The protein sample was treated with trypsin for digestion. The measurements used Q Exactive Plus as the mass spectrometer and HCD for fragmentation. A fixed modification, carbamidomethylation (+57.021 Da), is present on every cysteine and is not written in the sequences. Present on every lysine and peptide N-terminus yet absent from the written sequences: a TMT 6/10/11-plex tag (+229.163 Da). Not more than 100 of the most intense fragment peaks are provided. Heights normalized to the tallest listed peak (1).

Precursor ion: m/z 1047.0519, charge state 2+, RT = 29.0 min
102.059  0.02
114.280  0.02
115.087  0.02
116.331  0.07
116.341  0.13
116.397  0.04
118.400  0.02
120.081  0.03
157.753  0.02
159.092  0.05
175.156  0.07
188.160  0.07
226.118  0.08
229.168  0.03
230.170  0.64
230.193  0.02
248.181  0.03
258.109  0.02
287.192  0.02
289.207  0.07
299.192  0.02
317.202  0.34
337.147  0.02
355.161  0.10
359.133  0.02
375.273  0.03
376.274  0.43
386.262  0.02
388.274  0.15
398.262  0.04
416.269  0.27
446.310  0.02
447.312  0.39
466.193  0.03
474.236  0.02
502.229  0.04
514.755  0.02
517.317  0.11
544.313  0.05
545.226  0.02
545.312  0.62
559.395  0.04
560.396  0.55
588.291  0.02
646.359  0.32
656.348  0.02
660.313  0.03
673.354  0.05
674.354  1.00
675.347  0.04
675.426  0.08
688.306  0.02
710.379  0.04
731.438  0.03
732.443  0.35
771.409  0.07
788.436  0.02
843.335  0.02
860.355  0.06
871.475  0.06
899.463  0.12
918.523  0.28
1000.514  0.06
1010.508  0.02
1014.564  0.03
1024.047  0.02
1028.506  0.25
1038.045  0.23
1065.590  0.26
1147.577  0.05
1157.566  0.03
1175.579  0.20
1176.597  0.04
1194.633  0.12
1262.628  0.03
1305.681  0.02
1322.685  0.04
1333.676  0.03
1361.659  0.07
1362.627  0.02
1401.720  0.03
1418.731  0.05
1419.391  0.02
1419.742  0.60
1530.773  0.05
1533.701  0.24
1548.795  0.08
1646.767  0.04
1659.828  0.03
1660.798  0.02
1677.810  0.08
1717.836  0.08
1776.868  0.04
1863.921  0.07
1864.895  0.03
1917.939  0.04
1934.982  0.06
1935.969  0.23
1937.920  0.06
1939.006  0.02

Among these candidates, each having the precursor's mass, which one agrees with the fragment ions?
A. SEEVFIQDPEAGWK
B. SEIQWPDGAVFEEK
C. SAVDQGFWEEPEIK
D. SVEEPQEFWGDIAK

Option D. Matched b and y ion counts: 7 for A, 4 for B, 4 for C and 23 for D.

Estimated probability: 0.99
Matched peaks: [(120.081, "immonium F"), (159.092, "immonium W"), (226.118, "int(PQ)"), (230.170, "whole tag"), (258.109, "int(QE)"), (289.207, "a1"), (317.202, "b1"), (337.147, "int(EPQ-18)"), (355.161, "int(EPQ)"), (359.133, "int(WGD)"), (376.274, "y1"), (388.274, "a2"), (398.262, "b2-18"), (416.269, "b2"), (447.312, "y2"), (502.229, "int(PQEF)"), (517.317, "a3"), (545.312, "b3"), (560.396, "y3"), (646.359, "a4"), (656.348, "b4-18"), (674.354, "b4"), (675.426, "y4"), (688.306, "int(PQEFW)"), (710.379, "y10^2+"), (732.443, "y5"), (771.409, "b5"), (871.475, "a6"), (899.463, "b6"), (918.523, "y6"), (1000.514, "a7"), (1028.506, "b7"), (1038.045, "p-18^2+"), (1065.590, "y7"), (1147.577, "a8"), (1157.566, "b8-18"), (1175.579, "b8"), (1194.633, "y8"), (1322.685, "y9"), (1361.659, "b9"), (1419.742, "y10"), (1530.773, "y11-18"), (1533.701, "b11"), (1548.795, "y11"), (1659.828, "y12-18"), (1660.798, "y12-17"), (1717.836, "b13")]